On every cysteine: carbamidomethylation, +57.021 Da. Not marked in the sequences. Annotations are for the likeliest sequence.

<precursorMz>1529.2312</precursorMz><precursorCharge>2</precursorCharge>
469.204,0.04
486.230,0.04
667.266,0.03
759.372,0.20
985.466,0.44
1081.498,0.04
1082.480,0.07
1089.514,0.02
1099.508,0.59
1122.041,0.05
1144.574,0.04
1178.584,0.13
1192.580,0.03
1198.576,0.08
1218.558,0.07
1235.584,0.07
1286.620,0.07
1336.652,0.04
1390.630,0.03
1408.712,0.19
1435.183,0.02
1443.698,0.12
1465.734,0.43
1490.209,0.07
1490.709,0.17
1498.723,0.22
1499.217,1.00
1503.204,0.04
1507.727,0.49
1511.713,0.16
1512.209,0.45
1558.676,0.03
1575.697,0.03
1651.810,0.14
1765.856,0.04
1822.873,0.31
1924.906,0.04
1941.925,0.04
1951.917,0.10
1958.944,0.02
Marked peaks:
- y(7), 759.37
- y(9), 985.47
- y(10), 1099.51
- y(11), 1198.58
- y(13), 1408.71
- y(14), 1465.73
- y(15), 1651.81
- y(16), 1765.86
- y(17), 1822.87
- y(18), 1951.92
- y(20)²⁺, 1122.04
- y(21)²⁺, 1178.58
- y(23)²⁺, 1286.62
- y(26)²⁺, 1443.70
- b(4), 486.23
- b(10), 1235.58
- b(17), 1958.94
- y(10)-H2O, 1081.50
- y(10)-NH3, 1082.48
- y(26)-NH3²⁺, 1435.18
- b(4)-NH3, 469.20
- b(9)-NH3, 1089.51
- b(10)-NH3, 1218.56
- b(13)-NH3, 1575.70
- b(17)-NH3, 1941.93
Top candidate: (+43.01)-QSQVSELKYEGNWGPLVNPESQQGSPR
Assignment confidence: 50%
Measured neutral mass: 3056.448 Da

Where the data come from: The digesting enzyme was trypsin. Measured on LTQ Orbitrap (CID).